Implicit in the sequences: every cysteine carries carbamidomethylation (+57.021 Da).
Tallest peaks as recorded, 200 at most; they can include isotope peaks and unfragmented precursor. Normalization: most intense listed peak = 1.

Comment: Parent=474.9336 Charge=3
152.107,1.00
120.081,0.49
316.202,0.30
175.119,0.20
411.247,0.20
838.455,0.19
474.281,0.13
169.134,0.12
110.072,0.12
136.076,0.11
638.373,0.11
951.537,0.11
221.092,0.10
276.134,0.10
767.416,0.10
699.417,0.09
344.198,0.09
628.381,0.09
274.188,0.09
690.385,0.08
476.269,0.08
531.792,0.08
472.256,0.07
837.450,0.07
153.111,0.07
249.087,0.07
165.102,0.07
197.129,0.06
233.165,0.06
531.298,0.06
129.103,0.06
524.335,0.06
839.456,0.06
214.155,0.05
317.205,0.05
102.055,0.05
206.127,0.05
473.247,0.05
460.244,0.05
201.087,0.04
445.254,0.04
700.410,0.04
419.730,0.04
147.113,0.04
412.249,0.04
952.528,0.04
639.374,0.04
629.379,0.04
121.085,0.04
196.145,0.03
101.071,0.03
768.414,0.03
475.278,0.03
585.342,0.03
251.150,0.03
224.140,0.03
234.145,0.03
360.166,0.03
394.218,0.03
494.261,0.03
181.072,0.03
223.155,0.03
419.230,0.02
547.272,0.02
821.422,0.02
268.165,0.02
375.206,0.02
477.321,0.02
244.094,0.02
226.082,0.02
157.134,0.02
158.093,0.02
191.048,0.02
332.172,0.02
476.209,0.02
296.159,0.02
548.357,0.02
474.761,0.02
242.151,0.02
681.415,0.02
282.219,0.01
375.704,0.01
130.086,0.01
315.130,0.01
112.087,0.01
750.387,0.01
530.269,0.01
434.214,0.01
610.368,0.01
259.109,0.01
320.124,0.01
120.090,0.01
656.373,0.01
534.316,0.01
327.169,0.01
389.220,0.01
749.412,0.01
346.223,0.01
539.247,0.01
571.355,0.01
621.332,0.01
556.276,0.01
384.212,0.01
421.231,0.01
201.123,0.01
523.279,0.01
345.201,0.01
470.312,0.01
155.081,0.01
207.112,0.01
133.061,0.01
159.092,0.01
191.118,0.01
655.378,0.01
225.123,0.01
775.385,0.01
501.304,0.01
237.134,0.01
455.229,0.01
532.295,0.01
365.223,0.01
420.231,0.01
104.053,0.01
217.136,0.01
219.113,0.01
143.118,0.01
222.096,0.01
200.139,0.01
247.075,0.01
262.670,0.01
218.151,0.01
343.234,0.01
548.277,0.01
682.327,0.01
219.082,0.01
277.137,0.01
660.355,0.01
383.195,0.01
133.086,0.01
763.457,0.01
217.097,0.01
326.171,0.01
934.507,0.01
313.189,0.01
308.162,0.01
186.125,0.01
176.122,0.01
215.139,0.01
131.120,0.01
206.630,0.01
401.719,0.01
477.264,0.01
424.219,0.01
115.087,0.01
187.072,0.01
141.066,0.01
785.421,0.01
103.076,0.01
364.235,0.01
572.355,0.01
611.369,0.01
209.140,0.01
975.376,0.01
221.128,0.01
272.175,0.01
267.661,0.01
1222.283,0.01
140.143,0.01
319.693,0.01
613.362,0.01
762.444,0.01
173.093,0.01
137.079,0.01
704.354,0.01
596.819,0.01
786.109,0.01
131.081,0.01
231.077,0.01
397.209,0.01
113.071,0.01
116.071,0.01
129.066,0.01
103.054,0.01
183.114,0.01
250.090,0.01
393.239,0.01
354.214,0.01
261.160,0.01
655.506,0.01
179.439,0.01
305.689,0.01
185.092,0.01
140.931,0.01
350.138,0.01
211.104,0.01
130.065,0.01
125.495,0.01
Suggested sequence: K[+68.0262]FQLAENIHVR
Probability: 99%
Molecular formula: C65H103N19O17
Calculated monoisotopic mass: 1421.7779 Da
Mass error: +0.7 ppm
Protein: Small heat shock protein IbpA (ibpA, P0C055)
Position in protein: 98-108
Residues whose order the peaks leave open: K1-F2
Fragment annotation: 101.071 imm Q, 102.055 imm E, 110.072 imm H, 112.087 imm R-NH3, 120.081 imm F, 121.085 imm F isotope, 158.093 y1-NH3+, 169.134 a1+, 173.093 int(AE-CO), 175.119 y1+, 176.122 y1+ isotope, 201.087 int(AE), 206.127 y3++, 206.630 y3++ isotope, 209.140 int(HV-CO), 214.155 int(QL-CO), 223.155 int(IH-CO), 226.082 int(EN-H2O), 237.134 int(HV), 242.151 int(QL), 244.094 int(EN), 251.150 int(IH), 262.670 y4++, 274.188 y2+, 276.134 int(FQ), 277.137 int(FQ) isotope, 313.189 int(QLA), 315.130 int(AEN), 316.202 a2+, 317.205 a2+ isotope, 319.693 y5++, 327.169 b2-NH3+, 344.198 b2+, 345.201 b2+ isotope, 375.206 y6-H2O++, 384.212 y6++, 389.220 int(FQL), 393.239 y3-H2O+, 394.218 y3-NH3+, 411.247 y3+, 412.249 y3+ isotope, 419.730 y7++, 420.231 y7++ isotope, 455.229 b3-NH3+, 472.256 b3+, 524.335 y4+, 531.298 y9-H2O++, 531.792 y9-NH3++, 532.295 y9-NH3++ isotope, 585.342 b4+, 628.381 a5+, 629.379 a5+ isotope, 638.373 y5+, 639.374 y5+ isotope, 656.373 b5+, 749.412 y6-H2O+, 750.387 y6-NH3+, 767.416 y6+, 768.414 y6+ isotope, 785.421 b6+, 821.422 y7-NH3+, 838.455 y7+, 839.456 y7+ isotope, 934.507 y8-NH3+, 951.537 y8+

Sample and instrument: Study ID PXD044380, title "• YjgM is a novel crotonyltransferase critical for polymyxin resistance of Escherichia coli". Biological source: Escherichia coli. Sample conditions: material: whole-cell protein; genotype: wild type; extract: crotonyl-lysine peptide enrichment. Cleaved with trypsin. Mass spectrometer Q Exactive, fragmentation HCD.